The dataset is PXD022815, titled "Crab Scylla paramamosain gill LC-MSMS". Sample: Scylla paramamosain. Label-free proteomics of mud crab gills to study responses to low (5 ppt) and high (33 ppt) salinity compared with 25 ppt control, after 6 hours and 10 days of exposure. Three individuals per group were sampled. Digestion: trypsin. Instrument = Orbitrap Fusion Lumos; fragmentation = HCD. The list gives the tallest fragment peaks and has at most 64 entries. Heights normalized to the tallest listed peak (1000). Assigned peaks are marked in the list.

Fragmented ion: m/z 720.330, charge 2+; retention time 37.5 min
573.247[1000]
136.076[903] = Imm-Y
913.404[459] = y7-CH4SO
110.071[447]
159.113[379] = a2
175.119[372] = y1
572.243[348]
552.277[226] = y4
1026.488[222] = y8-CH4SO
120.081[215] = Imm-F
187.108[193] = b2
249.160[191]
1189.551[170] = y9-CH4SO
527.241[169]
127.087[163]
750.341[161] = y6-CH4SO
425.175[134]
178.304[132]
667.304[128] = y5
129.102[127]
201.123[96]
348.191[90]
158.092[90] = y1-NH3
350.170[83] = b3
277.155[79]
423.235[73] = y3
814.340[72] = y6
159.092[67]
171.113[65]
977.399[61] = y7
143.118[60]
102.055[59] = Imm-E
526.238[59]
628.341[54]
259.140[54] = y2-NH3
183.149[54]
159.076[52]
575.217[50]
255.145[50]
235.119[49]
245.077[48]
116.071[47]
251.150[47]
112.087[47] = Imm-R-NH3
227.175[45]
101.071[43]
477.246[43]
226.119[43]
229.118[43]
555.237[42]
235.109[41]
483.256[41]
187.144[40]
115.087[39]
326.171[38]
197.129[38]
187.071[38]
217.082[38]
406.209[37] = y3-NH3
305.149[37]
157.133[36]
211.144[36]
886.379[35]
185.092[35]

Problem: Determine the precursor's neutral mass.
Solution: 1438.645 Da, i.e. (m/z − 1.00728) × 2.

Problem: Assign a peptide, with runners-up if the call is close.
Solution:
1) SVYLYM[+15.9949]DEFTR (99%)

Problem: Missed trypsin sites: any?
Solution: Missed sites: 0.

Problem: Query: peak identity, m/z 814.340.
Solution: It is y6 at m/z 814.340: the last 6 residues (MDEFTR), charge 1+.

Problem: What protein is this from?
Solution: Clotting protein (A0A3G1VUM8), residues 692 to 702; number of other genes with the same peptide: 1.